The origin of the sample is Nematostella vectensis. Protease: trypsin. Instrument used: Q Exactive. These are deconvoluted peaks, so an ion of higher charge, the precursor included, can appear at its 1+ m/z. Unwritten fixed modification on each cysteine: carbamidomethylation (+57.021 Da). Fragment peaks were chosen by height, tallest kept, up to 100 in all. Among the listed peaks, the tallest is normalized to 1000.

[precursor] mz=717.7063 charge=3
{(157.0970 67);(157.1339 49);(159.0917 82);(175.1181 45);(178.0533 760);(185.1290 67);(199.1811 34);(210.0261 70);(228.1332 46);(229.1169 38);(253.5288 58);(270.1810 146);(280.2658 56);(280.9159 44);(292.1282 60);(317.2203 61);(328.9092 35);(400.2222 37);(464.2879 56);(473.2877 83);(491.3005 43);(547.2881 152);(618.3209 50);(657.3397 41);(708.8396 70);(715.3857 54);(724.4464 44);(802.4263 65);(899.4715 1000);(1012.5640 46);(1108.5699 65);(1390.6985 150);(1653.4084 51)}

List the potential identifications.
[+43.0058]-LLNYAVYQMLPSSWAVPR
Match confidence: 0.85

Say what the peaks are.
{"b1": 157.0970, "Imm-W": 159.0917, "y1": 175.1181, "LN internal": 228.1332, "b2": 270.1810, "YQ internal": 292.1282, "b4": 547.2881, "b5": 618.3209, "y6": 715.3857, "y7": 802.4263, "y8": 899.4715, "y9": 1012.5640}

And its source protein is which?
Fibronectin type-III domain-containing protein (NEMVEDRAFT_v1g242500, A7S317), residues 136 to 153.

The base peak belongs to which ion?
For m/z 899.4715, the assignment is y8: the last 8 residues (PSSWAVPR), charge 1+.

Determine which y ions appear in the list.
y1, y6, y7, y8 and y9.

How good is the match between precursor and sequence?
Referenced to the computed m/z of 717.7067, the error is -0.6 ppm.